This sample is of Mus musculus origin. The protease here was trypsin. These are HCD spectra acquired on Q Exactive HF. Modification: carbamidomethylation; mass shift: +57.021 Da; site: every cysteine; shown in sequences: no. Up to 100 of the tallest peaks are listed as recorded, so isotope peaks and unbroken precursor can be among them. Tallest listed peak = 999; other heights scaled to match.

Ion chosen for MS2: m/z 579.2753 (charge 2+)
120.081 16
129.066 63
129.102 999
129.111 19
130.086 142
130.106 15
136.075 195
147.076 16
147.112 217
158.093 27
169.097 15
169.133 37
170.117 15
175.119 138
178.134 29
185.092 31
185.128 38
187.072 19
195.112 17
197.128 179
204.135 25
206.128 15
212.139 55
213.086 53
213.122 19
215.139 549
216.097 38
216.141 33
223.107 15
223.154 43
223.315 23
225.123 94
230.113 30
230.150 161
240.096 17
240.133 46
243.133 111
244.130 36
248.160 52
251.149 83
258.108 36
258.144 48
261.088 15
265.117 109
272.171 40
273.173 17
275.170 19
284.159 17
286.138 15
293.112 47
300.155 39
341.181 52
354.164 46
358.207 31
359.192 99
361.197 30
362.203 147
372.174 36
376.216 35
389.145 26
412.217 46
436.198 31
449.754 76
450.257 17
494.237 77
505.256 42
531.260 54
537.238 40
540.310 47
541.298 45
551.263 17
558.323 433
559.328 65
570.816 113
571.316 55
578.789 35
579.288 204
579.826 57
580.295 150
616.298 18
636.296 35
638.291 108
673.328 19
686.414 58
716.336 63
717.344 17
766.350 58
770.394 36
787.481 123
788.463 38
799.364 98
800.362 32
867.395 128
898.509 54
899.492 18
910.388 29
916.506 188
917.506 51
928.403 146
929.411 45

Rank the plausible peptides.
TKEYMEQTK
Posterior probability: 99%

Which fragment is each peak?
[(147.112, "y1"), (248.160, "y2"), (376.216, "y3"), (505.256, "y4"), (636.296, "y5"), (799.364, "y6"), (928.403, "y7"), (230.150, "b2"), (359.192, "b3"), (910.388, "b7"), (129.102, "y1-H2O"), (130.086, "y1-NH3"), (358.207, "y3-H2O"), (244.130, "y4-H2O++"), (212.139, "b2-H2O"), (213.122, "b2-NH3"), (341.181, "b3-H2O"), (389.145, "MEQ internal"), (136.075, "Imm-Y"), (130.106, "y1-H2O M+1"), (800.362, "y6 M+1"), (929.411, "y7 M+1")]
Apparently also in the isolation window: EIETKPVSQK, 2+, precursor 579.82. Ions: b2 243.133, y2 275.170, y3 362.203, b3 372.174, y5 558.323, y6 686.414, y8 916.506